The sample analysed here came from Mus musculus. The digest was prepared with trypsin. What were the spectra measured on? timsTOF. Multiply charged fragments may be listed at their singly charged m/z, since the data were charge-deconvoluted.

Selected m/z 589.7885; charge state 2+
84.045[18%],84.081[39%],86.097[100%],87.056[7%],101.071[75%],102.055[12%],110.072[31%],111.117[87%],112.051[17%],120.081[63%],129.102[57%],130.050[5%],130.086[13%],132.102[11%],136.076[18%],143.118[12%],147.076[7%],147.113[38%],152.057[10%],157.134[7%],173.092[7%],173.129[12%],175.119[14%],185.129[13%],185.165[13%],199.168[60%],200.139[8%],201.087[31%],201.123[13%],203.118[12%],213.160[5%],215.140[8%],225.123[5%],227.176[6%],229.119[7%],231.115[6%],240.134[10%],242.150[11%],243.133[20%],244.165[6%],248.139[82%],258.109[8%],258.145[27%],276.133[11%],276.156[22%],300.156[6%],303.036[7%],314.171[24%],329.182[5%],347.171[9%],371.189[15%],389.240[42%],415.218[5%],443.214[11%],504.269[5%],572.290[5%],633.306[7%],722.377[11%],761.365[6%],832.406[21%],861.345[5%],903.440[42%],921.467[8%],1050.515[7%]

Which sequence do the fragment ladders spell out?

The neutral mass of the precursor (m/z 589.7885, 2+) is 1177.562 Da.

y ladder (C-terminus first), start = water + proton (19.018):
y1 147.113: +128.095 = K
y2 276.156: +129.043 = E
y3 389.240: +113.084 = L/I
y4 504.269: +115.029 = D
y5 633.306: +129.037 = E
y6 761.365: +128.059 = Q
y7 832.406: +71.041 = A
y8 903.440: +71.034 = A
y9 1050.515: +147.075 = F
Step from the final y ion to the whole peptide (MH+): 128.05 = A with the terminal +57.02

b ions: N-terminus first, starting mass one proton (1.007):
b2 276.133: +275.126 = tentatively F + Q, or K + M(+15.99), order unknown
b3 347.171: +71.038 = A

We match the spectrum to (+57.02)-AFAAQEDLEK, calculated mass 1177.562 Da. The masses do not tell L from I, so that choice is not read from the ladders.

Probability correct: 0.85
Annotation: 84.045: Imm-E-18; 84.081: Imm-K-17; 86.097: Imm-L/I; 101.071: a1; 102.055: Imm-E; 120.081: Imm-F; 129.102: y1-18; 130.086: y1-17; 147.113: y1; 201.123: internal-DL-28; 215.140: internal-LE-28; 225.123: internal-LE-18; 229.119: internal-DL; 243.133: internal-LE; 248.139: a2; 258.109: internal-QE; 258.145: y2-18; 276.133: b2; 276.156: y2; 347.171: b3; 389.240: y3; 443.214: y8-18^2; 504.269: y4; 633.306: y5; 761.365: y6; 832.406: y7; 903.440: y8; 1050.515: y9